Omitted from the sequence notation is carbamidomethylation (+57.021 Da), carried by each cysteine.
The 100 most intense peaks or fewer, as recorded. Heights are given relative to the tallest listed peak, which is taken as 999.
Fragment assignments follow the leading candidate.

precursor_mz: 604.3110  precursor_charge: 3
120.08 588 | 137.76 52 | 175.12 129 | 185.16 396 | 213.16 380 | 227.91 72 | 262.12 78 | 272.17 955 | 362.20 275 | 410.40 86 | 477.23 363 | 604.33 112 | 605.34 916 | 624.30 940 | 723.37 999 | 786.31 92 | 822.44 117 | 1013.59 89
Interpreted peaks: [(362.20, "y3 +TNK"), (477.23, "y4 +D"), (624.30, "y5 +F"), (723.37, "y6 +V"), (822.44, "y7 +V"), (213.16, "b2 +VL"), (185.16, "a2"), (120.08, "imm F")]
Potential peptides: {"VLVATNFDEVVFDTNK": "strong"}
PTMs: none
Molecular formula: C82H127N19O27
Mass error: -2.0 ppm
Explained intensity: 61%
Bond coverage: 6 of 15
From protein: Protein disulfide-isomerase (LOC113501048, A0A7E5WAY7)
Taxon: Trichoplusia ni
Stretches of unproven order: V1-L2, V3-E9, T14-K16

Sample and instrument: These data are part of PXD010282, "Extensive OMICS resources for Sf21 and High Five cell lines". Organisms in this study: Spodoptera frugiperda and Trichoplusia ni. The sample: strain: High Five; material: cells; extract: tryptic peptides, high pH reversed-phase prefractionated; method: MaxQuant Andromeda peak list, HCD FTMS. The digest was prepared with trypsin. Multiply charged fragments may be listed at their singly charged m/z, since the data were charge-deconvoluted.